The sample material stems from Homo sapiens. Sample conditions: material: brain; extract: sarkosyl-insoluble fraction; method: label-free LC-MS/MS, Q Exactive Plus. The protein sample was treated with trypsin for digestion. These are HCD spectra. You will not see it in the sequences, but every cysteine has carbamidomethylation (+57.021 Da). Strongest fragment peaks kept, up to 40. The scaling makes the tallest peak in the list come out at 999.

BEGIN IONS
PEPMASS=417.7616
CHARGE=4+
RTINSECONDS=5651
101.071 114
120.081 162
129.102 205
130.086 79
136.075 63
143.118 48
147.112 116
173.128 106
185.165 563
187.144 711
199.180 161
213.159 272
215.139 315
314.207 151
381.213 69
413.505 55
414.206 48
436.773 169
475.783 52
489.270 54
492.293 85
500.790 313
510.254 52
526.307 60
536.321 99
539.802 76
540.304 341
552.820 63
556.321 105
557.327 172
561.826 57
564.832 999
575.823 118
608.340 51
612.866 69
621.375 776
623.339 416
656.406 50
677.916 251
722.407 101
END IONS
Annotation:
147.112,y1
436.773,y8²⁺
536.321,y10²⁺
564.832,y11²⁺
621.375,y12²⁺
677.916,y13²⁺
215.139,b2
314.207,b3
129.102,y1-H2O
130.086,y1-NH3
492.293,y9-NH3²⁺
556.321,y11-NH3²⁺
612.866,y12-NH3²⁺
187.144,a2
413.505,prec-NH3⁴⁺
185.165,int. LV-CO
213.159,int. LV
101.071,immonium Q
Interpretation: TLVLIGAQGVGRRSLK (90%)
Formula: C73H134N24O20; Error: -2.0 ppm; Bond coverage: 7 of 15; Neutral mass: 1667.017 Da; Order taken from the database: T1-L2, A7-Q8, G9-L15